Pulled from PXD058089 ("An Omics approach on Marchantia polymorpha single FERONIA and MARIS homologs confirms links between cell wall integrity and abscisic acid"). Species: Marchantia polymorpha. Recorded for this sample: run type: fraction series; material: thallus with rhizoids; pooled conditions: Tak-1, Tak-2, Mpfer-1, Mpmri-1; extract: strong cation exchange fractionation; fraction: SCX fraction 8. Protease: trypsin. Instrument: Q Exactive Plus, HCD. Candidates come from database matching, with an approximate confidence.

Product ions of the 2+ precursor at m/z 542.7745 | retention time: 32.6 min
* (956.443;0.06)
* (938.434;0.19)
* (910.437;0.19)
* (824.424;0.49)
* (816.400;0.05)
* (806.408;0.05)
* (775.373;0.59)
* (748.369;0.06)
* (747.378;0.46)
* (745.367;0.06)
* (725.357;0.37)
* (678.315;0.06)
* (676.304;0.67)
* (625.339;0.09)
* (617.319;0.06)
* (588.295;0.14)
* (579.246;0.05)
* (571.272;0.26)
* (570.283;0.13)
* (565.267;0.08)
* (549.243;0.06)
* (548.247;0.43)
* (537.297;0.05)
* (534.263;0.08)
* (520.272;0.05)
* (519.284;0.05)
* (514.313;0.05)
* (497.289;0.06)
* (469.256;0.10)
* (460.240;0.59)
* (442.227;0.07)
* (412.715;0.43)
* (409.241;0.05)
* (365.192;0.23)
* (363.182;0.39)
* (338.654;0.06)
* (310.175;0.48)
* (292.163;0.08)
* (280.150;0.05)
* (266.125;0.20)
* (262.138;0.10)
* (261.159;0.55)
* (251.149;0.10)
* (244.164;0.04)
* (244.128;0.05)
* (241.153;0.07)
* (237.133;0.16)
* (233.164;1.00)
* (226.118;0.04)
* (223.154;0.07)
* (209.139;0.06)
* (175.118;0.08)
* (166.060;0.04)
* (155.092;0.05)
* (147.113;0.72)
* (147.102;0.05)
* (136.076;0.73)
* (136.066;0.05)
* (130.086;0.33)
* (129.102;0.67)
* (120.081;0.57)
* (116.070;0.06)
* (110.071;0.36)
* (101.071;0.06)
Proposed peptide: REFDQVYK
Confidence: 0.95
Chemical formula: C49H73N13O15; Precursor mass error: -0.4 ppm; Matched intensity: 47%; Organism: Marchantia polymorpha; Measured neutral mass: 1083.534 Da; Order taken from the database: R1-D4
Peak assignments:
* (956.443;0.06) "?"
* (938.434;0.19) "b7"
* (910.437;0.19) "y7-H2O"
* (824.424;0.49) "?"
* (816.400;0.05) "?"
* (806.408;0.05) "?"
* (775.373;0.59) "b6"
* (748.369;0.06) "?"
* (747.378;0.46) "a6"
* (745.367;0.06) "?"
* (725.357;0.37) "?"
* (678.315;0.06) "?"
* (676.304;0.67) "b5"
* (625.339;0.09) "?"
* (617.319;0.06) "?"
* (588.295;0.14) "?"
* (579.246;0.05) "?"
* (571.272;0.26) "?"
* (570.283;0.13) "?"
* (565.267;0.08) "?"
* (549.243;0.06) "?"
* (548.247;0.43) "b4"
* (537.297;0.05) "y4"
* (534.263;0.08) "precursor-NH3²⁺"
* (520.272;0.05) "y4-NH3"
* (519.284;0.05) "?"
* (514.313;0.05) "?"
* (497.289;0.06) "?"
* (469.256;0.10) "?"
* (460.240;0.59) "?"
* (442.227;0.07) "?"
* (412.715;0.43) "?"
* (409.241;0.05) "y3"
* (365.192;0.23) "?"
* (363.182;0.39) "?"
* (338.654;0.06) "b5²⁺"
* (310.175;0.48) "y2"
* (292.163;0.08) "y2-H2O"
* (280.150;0.05) "?"
* (266.125;0.20) "?"
* (262.138;0.10) "?"
* (261.159;0.55) "?"
* (251.149;0.10) "?"
* (244.164;0.04) "?"
* (244.128;0.05) "?"
* (241.153;0.07) "?"
* (237.133;0.16) "?"
* (233.164;1.00) "?"
* (226.118;0.04) "?"
* (223.154;0.07) "?"
* (209.139;0.06) "?"
* (175.118;0.08) "?"
* (166.060;0.04) "?"
* (155.092;0.05) "?"
* (147.113;0.72) "y1"
* (147.102;0.05) "?"
* (136.076;0.73) "immonium Y"
* (136.066;0.05) "?"
* (130.086;0.33) "y1-NH3"
* (129.102;0.67) "y1-H2O"
* (120.081;0.57) "immonium F"
* (116.070;0.06) "?"
* (110.071;0.36) "?"
* (101.071;0.06) "immonium Q"